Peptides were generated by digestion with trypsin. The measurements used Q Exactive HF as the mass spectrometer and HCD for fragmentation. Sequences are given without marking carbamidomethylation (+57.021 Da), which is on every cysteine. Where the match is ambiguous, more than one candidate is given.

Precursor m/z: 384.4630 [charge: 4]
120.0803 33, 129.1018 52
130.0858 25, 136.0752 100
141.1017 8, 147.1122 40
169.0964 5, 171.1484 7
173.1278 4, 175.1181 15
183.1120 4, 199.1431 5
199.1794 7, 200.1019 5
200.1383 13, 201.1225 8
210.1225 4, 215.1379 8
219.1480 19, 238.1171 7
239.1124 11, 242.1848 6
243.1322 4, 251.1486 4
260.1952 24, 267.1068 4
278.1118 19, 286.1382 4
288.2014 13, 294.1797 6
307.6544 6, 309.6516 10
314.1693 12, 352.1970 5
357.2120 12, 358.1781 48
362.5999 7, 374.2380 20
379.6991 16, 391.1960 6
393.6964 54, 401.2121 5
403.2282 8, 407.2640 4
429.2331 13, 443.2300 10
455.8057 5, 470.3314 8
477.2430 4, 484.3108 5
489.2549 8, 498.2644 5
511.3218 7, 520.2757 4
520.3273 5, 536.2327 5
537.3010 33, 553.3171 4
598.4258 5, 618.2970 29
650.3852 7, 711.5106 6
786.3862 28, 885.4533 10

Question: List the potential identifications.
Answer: THLHEPAVLYNLK (0.99)

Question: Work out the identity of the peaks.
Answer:
imm(Y)	136.08
b7++	393.70
y1-H2O+	129.10
b6++	358.18
y1+	147.11
y4+	537.30
b5+	618.30
b7+	786.39
y1-NH3+	130.09
y2+	260.20
y3+	374.24
internal YN	278.11
y3-NH3+	357.21
b2+	239.11
b8+	885.45
b5++	309.65
b8++	443.23
b4+	489.25
internal PA-CO	141.10
y5+	650.39
internal LYN	391.20
y2-H2O+	242.18
internal PA	169.10
b3+	352.20
internal LHEP	477.24
internal HL	251.15
internal HE	267.11
y4-NH3+	520.28

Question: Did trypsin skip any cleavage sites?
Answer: Missed cleavages: none.